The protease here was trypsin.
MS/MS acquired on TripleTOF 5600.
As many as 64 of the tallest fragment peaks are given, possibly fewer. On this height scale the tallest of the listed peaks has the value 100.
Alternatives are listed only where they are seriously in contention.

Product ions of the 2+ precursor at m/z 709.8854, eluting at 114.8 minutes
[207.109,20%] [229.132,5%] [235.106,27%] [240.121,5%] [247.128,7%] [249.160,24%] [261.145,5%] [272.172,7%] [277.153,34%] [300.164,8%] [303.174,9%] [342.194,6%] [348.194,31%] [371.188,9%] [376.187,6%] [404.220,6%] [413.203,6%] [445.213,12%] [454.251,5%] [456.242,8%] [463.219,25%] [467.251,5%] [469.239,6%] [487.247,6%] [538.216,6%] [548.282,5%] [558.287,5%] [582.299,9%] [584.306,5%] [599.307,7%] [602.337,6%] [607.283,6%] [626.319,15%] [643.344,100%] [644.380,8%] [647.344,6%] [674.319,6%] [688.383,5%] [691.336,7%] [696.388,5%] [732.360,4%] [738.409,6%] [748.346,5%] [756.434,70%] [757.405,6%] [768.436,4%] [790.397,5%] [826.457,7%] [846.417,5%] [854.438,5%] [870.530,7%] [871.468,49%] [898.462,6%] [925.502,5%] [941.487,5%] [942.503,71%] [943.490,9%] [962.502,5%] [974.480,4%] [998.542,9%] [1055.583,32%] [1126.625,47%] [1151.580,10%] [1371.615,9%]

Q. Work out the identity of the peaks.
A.
  235.106 internal YA
  249.160 a2
  277.153 b2
  303.174 y2
  348.194 b3
  404.220 y3
  413.203 internal SDLP
  469.239 internal PAATQ
  626.319 y6-NH3
  643.344 y6
  738.409 y7-H2O
  756.434 y7
  854.438 y8-NH3
  871.468 y8
  941.487 y9-NH3

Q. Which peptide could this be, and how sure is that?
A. LYAISDLPAATQR (very strong)